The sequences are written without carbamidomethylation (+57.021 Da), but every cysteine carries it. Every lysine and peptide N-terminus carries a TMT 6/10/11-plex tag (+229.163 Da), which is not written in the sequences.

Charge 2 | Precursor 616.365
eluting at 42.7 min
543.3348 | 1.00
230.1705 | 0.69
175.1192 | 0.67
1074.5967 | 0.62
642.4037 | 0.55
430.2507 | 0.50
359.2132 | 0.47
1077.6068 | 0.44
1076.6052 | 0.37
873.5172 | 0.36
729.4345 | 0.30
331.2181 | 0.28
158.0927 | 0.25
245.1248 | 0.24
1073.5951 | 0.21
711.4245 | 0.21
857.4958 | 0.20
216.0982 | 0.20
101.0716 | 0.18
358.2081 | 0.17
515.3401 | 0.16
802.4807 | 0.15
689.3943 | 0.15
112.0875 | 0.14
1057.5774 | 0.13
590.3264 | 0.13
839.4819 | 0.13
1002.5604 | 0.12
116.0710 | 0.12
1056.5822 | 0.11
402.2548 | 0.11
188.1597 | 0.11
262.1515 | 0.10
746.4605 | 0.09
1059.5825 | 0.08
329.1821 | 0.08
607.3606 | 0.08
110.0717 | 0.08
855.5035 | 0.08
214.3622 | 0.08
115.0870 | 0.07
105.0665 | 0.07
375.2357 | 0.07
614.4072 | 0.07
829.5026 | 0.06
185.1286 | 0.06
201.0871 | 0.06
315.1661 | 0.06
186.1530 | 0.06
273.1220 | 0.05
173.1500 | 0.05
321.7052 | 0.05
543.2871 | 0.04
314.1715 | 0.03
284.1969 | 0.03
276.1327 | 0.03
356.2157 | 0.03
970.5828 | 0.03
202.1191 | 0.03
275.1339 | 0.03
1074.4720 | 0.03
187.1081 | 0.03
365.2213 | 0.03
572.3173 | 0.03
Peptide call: EALVSQLSR
Match probability: 0.99
Molecular formula: C50[13C]4H95N14[15N]O17
Explained intensity: 71%
Cleavages seen: 8 of 8
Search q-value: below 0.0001
Measured neutral mass: 1230.715 Da
What each peak is: [(175.1192, "y(1)"), (262.1515, "y(2)"), (375.2357, "y(3)"), (590.3264, "y(5)"), (689.3943, "y(6)"), (802.4807, "y(7)"), (873.5172, "y(8)"), (359.2132, "b(1)"), (430.2507, "b(2)"), (543.3348, "b(3)"), (642.4037, "b(4)"), (729.4345, "b(5)"), (857.4958, "b(6)"), (970.5828, "b(7)"), (158.0927, "y(1)-17"), (245.1248, "y(2)-17"), (358.2081, "y(3)-17"), (572.3173, "y(5)-18"), (855.5035, "y(8)-18"), (711.4245, "b(5)-18"), (839.4819, "b(6)-18"), (331.2181, "a(1)"), (402.2548, "a(2)"), (515.3401, "a(3)"), (614.4072, "a(4)"), (829.5026, "a(6)"), (607.3606, "parent-18(2+)"), (185.1286, "internal AL"), (187.1081, "internal VS"), (216.0982, "internal SQ"), (284.1969, "internal ALV"), (315.1661, "internal VSQ"), (329.1821, "internal SQL"), (101.0716, "immonium Q"), (112.0875, "immonium R-17"), (230.1705, "cleaved tag")]

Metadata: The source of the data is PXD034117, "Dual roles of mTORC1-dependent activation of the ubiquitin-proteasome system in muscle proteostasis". The sample originates from Mus musculus. Experimental condition: material: skeletal muscle. The proteins were cleaved with trypsin. Mass spectrometer used: Q Exactive HF.